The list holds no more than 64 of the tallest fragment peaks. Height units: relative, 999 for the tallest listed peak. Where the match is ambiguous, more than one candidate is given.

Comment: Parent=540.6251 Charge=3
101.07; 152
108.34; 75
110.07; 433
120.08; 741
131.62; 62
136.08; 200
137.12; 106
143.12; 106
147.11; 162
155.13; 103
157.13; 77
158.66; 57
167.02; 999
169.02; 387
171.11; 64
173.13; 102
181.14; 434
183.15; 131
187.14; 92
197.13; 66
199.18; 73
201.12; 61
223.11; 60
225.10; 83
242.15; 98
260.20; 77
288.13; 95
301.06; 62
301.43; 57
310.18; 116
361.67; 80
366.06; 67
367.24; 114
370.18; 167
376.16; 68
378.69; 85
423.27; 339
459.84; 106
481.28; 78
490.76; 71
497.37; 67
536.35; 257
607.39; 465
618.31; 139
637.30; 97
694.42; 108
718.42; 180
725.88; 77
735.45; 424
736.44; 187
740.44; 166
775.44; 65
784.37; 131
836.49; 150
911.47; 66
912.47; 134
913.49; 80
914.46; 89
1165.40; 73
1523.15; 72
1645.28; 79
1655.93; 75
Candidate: GLHSQNFTQALLER(+6), 99%
Mods: a heavy SILAC label on R14
Formula: C64[13C]6H112N22O22
Calculated mass: 1618.8523 Da
Mass error: +0.7 ppm
Explained intensity: 43%
Order not shown by the fragments: G1-L2, H3-N6
Interpreted peaks: 101.07 = immonium Q, 110.07 = immonium H, 120.08 = immonium F, 143.12 = a2, 171.11 = b2, 181.14 = y1, 225.10 = internal HS, 310.18 = y2, 423.27 = y3, 536.35 = y4, 607.39 = y5, 637.30 = b6, 718.42 = y6-NH3, 735.45 = y6, 784.37 = b7, 836.49 = y7

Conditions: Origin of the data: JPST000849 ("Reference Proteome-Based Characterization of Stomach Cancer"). The material is from Homo sapiens. The sample: strain: SNU-1; material: cells; health: stomach cancer; fraction: fraction 7. The protease used was trypsin. Acquired on Q Exactive with HCD.